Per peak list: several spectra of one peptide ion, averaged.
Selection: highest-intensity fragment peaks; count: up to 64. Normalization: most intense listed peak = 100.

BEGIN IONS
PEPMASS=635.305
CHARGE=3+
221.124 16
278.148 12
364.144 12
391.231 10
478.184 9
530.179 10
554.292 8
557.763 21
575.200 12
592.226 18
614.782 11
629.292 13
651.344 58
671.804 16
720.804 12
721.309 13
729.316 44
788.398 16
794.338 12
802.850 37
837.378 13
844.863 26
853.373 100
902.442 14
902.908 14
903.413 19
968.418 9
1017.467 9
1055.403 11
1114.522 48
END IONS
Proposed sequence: VVTFDNNPDNHPYLMK, 0.99
PTMs: none; Molecular formula: C85H126N22O26S; Explained intensity: 86%; Cleavages seen: 14 of 15; Residues the ladder does not order: M15-K16
Matched peaks:
y_2 278.15
y_3 391.23
y_4 554.29
y_5 651.34
y_6 788.40
y_7 902.44
y_8 1017.47
y_9 1114.52
y_9^2 557.76
y_10^2 614.78
y_11^2 671.80
y_12^2 729.32
y_13^2 802.85
y_14^2 853.37
y_15^2 902.91
y_12-NH3^2 720.80
y_13-NH3^2 794.34
y_14-NH3^2 844.86
parent-H2O^3 629.29
TFD internal 364.14
TFDN internal 478.18
y_12-NH3^2 iso1 721.31
y_15^2 iso1 903.41

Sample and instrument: The sample is from Zea mays. Fragmented using CID.